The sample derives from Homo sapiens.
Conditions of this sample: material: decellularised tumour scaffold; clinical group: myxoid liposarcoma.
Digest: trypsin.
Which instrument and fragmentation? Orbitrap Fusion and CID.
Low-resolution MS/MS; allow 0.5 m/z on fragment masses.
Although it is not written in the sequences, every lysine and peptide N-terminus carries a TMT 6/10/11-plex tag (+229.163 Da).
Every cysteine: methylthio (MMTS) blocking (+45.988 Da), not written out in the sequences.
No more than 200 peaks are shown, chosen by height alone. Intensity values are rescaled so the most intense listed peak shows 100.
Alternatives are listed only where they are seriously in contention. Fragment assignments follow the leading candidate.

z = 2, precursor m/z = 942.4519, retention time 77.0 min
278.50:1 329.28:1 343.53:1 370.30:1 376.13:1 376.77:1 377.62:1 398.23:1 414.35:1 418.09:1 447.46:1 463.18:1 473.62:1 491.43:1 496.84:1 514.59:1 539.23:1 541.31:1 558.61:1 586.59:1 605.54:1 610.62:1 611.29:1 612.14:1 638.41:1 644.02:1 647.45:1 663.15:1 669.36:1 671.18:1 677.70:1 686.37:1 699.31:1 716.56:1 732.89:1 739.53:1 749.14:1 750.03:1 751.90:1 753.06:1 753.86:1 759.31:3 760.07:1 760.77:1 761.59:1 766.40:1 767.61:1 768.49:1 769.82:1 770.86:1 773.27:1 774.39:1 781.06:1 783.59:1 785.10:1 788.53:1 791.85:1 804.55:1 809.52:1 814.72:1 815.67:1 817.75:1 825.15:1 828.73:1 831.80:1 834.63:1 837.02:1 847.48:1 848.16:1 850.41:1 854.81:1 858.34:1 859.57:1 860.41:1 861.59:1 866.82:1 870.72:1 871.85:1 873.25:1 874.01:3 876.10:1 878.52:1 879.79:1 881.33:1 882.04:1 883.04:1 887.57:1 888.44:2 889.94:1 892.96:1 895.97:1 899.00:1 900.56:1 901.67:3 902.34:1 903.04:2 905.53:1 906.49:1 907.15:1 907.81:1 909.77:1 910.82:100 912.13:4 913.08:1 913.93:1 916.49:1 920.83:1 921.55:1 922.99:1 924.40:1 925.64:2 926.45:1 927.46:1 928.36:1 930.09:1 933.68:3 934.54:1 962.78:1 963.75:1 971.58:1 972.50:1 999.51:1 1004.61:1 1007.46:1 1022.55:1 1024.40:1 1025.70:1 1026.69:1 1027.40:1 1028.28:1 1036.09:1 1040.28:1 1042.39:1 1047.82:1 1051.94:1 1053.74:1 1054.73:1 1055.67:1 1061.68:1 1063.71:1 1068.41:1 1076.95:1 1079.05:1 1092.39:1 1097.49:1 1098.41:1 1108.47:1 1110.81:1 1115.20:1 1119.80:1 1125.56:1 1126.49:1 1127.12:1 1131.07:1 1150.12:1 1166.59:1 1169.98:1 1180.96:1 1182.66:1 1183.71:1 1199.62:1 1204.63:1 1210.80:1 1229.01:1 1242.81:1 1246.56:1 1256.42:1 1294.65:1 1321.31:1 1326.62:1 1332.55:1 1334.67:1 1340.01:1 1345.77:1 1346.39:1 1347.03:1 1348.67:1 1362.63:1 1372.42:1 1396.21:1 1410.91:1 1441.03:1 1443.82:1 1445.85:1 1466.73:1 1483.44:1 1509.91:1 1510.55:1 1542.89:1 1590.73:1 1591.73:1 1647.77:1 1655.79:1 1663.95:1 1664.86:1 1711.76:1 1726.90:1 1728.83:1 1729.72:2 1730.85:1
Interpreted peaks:
759.31 y4
Peptide call: STACQM(ox)LVCYAK
Chance of being right: 90%
PTMs: oxidation on M6
Theoretical neutral mass: 1882.8889 Da
Precursor error: +0.2 ppm
Bond coverage: 1 of 11
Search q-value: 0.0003
From protein: Importin-5 (IPO5, O00410)
Protein positions: 679-690